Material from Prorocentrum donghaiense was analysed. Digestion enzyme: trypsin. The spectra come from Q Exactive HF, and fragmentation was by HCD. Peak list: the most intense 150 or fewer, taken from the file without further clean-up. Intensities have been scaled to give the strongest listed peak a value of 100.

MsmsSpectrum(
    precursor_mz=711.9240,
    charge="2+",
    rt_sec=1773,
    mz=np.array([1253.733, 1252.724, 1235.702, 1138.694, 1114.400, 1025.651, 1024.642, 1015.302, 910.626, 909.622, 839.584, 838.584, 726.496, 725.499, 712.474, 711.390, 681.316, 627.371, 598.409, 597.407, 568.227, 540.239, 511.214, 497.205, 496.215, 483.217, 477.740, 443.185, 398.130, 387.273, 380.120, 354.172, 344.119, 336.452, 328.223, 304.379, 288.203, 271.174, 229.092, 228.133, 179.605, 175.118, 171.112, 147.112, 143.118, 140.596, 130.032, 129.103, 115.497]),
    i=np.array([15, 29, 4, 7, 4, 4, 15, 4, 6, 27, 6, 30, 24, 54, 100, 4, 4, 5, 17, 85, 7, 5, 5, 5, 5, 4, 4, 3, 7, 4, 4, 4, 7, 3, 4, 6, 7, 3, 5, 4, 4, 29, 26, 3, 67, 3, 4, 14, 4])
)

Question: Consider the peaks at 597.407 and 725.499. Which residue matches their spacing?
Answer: The gap comes to 128.092. The residue that fits is lysine (K), residue mass 128.095.

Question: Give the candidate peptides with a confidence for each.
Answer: AVGGNDAIKPLVIR
Conf.: 0.99

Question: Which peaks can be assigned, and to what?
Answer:
mz,ion
175.118,y1
288.203,y2
387.273,y3
597.407,y5
725.499,y6
838.584,y7
909.622,y8
1024.642,y9
1138.694,y10
1252.724,y12
171.112,b2
228.133,b3
271.174,y2-NH3
1235.702,y12-NH3
496.215,b6-H2O
497.205,b6-NH3
568.227,b7-NH3
681.316,b8-NH3
143.118,a2
229.092,internal GGN
344.119,internal GGND
598.409,y5 isotope
726.496,y6 isotope
839.584,y7 isotope
910.626,y8 isotope
1025.651,y9 isotope
1253.733,y12 isotope

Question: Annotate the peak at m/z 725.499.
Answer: Assignment for m/z 725.499: y6, i.e. the last 6 residues (KPLVIR), charge 1+.

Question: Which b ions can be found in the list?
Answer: b2 and b3.

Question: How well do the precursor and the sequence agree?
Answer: Theory gives m/z 711.9250; the error is then -1.4 ppm.